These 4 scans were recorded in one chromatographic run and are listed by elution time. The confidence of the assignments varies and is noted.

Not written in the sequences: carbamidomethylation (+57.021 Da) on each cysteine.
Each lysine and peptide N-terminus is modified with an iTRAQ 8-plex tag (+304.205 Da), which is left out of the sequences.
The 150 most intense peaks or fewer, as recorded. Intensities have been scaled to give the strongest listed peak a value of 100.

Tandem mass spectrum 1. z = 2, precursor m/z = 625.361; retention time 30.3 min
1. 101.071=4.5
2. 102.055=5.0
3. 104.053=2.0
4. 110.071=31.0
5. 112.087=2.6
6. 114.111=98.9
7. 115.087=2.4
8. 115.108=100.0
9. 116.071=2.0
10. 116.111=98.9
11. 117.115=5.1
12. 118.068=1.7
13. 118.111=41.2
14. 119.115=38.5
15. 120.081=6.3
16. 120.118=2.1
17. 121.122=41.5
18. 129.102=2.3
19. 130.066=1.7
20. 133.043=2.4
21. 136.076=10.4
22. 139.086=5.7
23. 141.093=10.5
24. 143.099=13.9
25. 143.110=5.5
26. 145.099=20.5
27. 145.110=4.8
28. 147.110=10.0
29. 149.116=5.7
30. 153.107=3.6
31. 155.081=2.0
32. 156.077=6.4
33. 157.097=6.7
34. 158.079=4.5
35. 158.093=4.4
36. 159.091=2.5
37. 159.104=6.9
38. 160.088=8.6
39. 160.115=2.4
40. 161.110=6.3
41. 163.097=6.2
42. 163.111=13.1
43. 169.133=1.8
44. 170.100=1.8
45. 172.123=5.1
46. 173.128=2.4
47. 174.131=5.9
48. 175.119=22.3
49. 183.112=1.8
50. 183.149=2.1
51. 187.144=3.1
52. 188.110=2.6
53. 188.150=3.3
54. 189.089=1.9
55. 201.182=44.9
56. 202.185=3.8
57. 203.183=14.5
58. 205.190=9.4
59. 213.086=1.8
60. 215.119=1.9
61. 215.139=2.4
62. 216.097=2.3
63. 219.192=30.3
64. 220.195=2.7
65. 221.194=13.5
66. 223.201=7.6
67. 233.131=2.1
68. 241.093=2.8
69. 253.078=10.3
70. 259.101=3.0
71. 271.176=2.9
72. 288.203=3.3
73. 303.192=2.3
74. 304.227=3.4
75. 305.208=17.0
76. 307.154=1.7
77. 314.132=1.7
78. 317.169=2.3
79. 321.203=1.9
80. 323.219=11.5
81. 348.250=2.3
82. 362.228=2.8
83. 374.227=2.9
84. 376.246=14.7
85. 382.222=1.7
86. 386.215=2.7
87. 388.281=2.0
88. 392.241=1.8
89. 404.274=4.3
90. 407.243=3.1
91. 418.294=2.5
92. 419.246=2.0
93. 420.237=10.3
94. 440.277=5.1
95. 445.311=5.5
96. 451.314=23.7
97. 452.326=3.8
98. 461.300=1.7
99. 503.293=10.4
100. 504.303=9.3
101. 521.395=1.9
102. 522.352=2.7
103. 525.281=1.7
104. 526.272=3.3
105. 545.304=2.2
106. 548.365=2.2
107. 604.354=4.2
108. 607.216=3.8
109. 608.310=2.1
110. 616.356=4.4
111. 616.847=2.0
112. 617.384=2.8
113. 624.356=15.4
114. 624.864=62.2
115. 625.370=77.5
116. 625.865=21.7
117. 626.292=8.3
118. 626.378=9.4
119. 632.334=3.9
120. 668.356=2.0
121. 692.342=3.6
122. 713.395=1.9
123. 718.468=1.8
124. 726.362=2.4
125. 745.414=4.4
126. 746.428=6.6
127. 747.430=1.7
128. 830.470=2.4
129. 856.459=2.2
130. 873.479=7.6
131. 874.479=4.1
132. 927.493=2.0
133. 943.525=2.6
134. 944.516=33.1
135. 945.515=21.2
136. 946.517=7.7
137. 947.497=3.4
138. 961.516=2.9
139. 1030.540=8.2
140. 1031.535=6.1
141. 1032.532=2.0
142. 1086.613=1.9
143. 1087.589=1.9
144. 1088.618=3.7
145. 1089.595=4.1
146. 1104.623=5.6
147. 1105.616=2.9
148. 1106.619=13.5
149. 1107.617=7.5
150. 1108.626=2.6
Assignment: AQLESQLR with an M+1 precursor
Posterior probability: 0.99
Alternative assignments: none found
PTMs: only the fixed ones | Measured neutral mass: 1248.707 Da (M+1 peak)
Annotation:
175.119 y1
288.203 y2
503.293 y4
632.334 y5
745.414 y6
873.479 y7
376.246 b1
504.303 b2
617.384 b3
746.428 b4
961.516 b6
158.093 y1-NH3
271.176 y2-NH3
856.459 y7-NH3
943.525 b6-H2O
348.250 a1
616.356 precursor-NH3++
624.864 precursor++
101.071 Q immonium
102.055 E immonium
112.087 R-NH3 immonium
305.208 tag ion
114.111 reporter
115.108 reporter
116.111 reporter
117.115 reporter
118.111 reporter
119.115 reporter
120.118 reporter
121.122 reporter
625.370 precursor++ isotope
747.430 b4 isotope
874.479 y7 isotope

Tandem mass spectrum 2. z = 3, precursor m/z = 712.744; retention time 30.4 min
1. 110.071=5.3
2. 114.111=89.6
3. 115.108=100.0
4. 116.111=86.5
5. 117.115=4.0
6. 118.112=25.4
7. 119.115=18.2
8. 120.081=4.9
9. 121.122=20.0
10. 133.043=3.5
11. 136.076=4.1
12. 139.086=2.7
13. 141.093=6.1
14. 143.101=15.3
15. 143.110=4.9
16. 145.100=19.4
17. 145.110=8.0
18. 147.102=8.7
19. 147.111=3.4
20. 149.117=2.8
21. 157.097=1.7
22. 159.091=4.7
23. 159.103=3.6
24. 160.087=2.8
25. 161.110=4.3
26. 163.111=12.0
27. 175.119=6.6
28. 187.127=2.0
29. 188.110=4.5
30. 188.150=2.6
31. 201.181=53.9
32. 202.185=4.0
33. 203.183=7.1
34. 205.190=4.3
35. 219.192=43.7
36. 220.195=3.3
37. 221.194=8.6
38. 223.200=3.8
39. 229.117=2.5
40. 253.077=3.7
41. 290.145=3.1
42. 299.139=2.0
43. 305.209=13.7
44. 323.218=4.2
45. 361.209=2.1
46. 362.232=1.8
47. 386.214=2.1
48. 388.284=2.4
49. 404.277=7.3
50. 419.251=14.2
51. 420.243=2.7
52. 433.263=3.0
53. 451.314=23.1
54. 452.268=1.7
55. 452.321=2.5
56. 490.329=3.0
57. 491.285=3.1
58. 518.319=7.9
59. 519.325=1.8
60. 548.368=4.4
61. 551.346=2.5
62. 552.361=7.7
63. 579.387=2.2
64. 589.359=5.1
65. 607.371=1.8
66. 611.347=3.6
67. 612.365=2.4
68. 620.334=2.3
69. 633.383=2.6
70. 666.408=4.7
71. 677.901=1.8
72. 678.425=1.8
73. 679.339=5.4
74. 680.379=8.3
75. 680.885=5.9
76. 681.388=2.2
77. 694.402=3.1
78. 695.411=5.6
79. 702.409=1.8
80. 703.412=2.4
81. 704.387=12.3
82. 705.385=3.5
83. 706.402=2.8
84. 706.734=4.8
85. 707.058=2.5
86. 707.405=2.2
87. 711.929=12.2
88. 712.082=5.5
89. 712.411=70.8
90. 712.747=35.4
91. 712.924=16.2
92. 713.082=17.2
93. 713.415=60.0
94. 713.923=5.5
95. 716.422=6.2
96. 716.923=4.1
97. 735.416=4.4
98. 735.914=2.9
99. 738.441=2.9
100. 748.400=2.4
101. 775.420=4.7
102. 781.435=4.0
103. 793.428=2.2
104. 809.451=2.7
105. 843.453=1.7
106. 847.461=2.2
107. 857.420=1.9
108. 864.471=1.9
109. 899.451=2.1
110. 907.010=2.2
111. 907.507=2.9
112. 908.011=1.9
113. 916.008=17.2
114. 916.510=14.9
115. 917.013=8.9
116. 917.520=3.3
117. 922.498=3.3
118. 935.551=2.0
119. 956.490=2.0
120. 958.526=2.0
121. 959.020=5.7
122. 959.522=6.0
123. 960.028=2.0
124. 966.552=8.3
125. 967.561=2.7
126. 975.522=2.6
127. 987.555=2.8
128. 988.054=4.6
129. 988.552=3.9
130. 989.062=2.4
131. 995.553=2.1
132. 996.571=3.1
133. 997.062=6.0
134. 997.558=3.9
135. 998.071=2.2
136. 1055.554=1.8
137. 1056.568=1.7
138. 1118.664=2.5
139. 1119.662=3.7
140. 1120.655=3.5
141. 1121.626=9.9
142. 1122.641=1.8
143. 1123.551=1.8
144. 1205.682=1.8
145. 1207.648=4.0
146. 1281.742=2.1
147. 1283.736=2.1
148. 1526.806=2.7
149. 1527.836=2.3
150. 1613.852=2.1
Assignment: NVADAFKDNTK with an M+1 precursor
Posterior probability: 0.99
Alternative assignments: none found
PTMs: only the fixed ones | Measured neutral mass: 2135.210 Da (M+1 peak)
Annotation:
451.314 y1
552.361 y2
666.408 y3
781.435 y4
607.371 y5++
716.422 y7++
809.451 y9++
419.251 b1
518.319 b2
589.359 b3
704.387 b4
775.420 b5
922.498 b6
677.901 b7++
735.416 b8++
490.329 a2
706.402 precursor-H2O+++
706.734 precursor-NH3+++
712.411 precursor+++
305.209 tag ion
114.111 reporter
115.108 reporter
116.111 reporter
117.115 reporter
118.112 reporter
119.115 reporter
121.122 reporter
452.321 y1 isotope
519.325 b2 isotope
705.385 b4 isotope
712.747 precursor+++ isotope
713.082 precursor+++ 2nd isotope
716.923 y7++ isotope
735.914 b8++ isotope

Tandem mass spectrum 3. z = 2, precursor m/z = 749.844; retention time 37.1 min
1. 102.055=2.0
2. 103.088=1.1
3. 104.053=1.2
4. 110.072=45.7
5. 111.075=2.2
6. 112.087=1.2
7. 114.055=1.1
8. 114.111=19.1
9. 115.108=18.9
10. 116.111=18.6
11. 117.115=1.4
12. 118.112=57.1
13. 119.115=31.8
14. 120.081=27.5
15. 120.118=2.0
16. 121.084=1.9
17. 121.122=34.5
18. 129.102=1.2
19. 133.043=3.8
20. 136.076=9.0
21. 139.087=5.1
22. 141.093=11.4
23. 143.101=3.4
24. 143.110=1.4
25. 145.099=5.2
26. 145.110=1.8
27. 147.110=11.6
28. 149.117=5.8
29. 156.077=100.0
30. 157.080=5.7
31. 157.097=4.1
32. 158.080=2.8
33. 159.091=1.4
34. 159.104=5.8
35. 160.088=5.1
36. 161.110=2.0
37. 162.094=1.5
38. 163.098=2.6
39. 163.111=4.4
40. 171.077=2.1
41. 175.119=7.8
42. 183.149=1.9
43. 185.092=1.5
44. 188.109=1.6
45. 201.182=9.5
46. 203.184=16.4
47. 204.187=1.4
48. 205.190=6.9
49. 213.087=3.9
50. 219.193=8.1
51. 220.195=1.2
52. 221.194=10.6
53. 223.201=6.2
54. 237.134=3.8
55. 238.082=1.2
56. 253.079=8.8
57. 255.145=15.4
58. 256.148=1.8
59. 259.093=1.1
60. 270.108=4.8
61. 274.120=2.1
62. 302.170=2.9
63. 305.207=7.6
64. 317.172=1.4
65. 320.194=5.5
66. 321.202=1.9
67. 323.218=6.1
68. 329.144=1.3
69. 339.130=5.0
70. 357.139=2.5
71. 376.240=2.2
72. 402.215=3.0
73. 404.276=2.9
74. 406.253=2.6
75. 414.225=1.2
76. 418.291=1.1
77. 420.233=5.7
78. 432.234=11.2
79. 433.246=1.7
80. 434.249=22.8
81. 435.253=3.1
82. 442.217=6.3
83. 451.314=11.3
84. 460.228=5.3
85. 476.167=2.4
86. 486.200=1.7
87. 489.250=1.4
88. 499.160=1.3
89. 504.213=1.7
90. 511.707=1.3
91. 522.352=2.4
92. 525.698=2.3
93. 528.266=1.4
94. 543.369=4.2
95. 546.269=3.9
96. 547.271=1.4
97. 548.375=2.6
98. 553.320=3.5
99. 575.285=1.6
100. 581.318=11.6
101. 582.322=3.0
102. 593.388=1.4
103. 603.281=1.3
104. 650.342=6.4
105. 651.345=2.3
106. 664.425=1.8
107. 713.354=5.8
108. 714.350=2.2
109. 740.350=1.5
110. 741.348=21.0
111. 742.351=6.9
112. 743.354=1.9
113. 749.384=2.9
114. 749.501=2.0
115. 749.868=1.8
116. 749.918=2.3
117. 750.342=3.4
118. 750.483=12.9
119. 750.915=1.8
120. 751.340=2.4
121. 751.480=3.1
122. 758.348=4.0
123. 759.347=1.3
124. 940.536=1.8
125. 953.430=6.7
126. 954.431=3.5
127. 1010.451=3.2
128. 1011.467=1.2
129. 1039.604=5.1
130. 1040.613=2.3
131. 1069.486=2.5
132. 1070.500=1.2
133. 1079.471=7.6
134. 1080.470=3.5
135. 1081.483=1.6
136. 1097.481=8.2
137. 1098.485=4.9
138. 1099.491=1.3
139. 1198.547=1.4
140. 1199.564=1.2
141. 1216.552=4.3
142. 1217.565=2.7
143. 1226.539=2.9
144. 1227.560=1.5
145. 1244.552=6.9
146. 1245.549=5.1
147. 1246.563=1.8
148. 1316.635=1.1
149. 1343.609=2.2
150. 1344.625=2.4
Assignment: EFCPDGSFVH
Posterior probability: 0.99
Alternative assignments: none found
PTMs: only the fixed ones | Measured neutral mass: 1497.673 Da
Annotation:
156.077 y1
255.145 y2
402.215 y3
489.250 y4
546.269 y5
758.348 y7
434.249 b1
581.318 b2
741.348 b3
953.430 b5
1010.451 b6
1097.481 b7
1244.552 b8
1343.609 b9
237.134 y2-H2O
528.266 y5-H2O
740.350 y7-H2O
1079.471 b7-H2O
1226.539 b8-H2O
406.253 a1
553.320 a2
713.354 a3
1069.486 a7
1216.552 a8
185.092 int. PD-CO
213.087 int. PD
270.108 int. PDG
357.139 int. PDGS
102.055 E immonium
110.072 H immonium
133.043 C(cam) immonium
114.111 reporter
115.108 reporter
116.111 reporter
117.115 reporter
118.112 reporter
119.115 reporter
120.118 reporter
121.122 reporter
111.075 H immonium isotope
157.080 y1 isotope
256.148 y2 isotope
435.253 b1 isotope
547.271 y5 isotope
582.322 b2 isotope
742.351 b3 isotope
743.354 b3 2nd isotope
759.347 y7 isotope
954.431 b5 isotope
1080.470 b7-H2O isotope
1081.483 b7-H2O 2nd isotope
1098.485 b7 isotope
1099.491 b7 2nd isotope
1217.565 a8 isotope
1245.549 b8 isotope
1246.563 b8 2nd isotope

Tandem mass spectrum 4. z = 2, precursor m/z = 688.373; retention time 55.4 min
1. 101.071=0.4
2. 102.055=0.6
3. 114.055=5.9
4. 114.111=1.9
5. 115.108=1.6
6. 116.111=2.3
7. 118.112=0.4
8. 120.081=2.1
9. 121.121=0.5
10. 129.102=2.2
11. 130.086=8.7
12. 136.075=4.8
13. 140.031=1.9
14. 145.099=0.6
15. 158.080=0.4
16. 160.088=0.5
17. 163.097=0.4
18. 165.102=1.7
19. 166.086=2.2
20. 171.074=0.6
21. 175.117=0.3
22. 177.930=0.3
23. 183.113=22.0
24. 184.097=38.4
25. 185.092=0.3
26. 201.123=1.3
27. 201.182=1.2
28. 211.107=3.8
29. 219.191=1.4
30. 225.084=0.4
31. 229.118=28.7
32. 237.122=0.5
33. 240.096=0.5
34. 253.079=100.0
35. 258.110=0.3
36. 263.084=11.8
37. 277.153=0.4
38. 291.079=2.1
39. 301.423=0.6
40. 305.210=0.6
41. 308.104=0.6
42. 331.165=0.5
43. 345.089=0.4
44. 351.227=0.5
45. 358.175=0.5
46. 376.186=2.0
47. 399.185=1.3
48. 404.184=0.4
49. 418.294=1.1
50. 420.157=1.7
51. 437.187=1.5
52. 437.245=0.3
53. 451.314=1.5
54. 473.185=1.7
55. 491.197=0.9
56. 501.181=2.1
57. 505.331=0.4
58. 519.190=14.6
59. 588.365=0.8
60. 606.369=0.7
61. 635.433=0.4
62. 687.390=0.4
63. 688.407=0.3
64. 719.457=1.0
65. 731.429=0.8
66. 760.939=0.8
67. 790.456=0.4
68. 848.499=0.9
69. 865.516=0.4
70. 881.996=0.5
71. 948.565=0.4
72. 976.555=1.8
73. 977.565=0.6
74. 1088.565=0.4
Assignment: ISTLEQYAF
Posterior probability: 0.75
Alternative assignments: none found
Measured neutral mass: 1374.731 Da
Annotation:
166.086 y1
237.122 y2
418.294 b1
505.331 b2
606.369 b3
719.457 b4
848.499 b5
976.555 b6
588.365 b3-H2O
948.565 a6
101.071 Q immonium
102.055 E immonium
136.075 Y immonium
305.210 tag ion
114.111 reporter
115.108 reporter
116.111 reporter
118.112 reporter
121.121 reporter
977.565 b6 isotope

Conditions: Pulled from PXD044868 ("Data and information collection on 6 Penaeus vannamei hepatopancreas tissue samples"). In terms of species, the sample is from Penaeus vannamei. Recorded for this sample: material: hepatopancreas; treatment: white spot syndrome virus infection; time: 12 h post infection. Cleaved with trypsin. MS instrument: Q Exactive HF.